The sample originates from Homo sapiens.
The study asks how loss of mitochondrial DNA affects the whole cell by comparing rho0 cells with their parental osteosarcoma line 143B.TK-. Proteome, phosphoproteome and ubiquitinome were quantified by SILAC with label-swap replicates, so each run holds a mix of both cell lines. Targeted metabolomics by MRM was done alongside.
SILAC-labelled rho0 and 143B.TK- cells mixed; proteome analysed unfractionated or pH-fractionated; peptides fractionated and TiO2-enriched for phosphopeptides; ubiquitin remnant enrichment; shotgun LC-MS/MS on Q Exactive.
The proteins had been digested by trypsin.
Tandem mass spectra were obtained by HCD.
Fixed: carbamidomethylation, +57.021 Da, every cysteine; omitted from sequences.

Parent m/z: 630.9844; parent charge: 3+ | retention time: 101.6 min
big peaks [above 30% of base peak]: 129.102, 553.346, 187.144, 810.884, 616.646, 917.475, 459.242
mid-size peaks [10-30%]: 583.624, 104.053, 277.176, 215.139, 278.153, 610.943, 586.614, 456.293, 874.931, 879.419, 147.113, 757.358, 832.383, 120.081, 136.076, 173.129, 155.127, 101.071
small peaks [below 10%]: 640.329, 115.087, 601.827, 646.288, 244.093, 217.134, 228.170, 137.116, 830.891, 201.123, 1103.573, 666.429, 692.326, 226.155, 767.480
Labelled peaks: y1 at 147.113, y2 at 278.153, y6 at 692.326, y8 at 917.475, y8++ at 459.242, y10 at 1103.573, y11++ at 601.827, y15++ at 810.884, y16++ at 874.931, y16+++ at 583.624, y1-H2O at 129.102, a1 at 115.087, internal-PKVEGE at 640.329, immonium M at 104.053
Sequence: (+43.01)-VKGDMDVSVPKVEGEMK
Match probability: 99%
Mods: carbamylation on the N-terminus; Chemical formula: C79H135N21O28S2; Backbone bonds with an ion: 8 of 16; Source protein: Neuroblast differentiation-associated protein AHNAK (AHNAK, Q09666); Taxon: Homo sapiens; Observed mass: 1889.931 Da; Order not shown by the fragments: G3-D6, S8-V9, P10-K11, V12-E15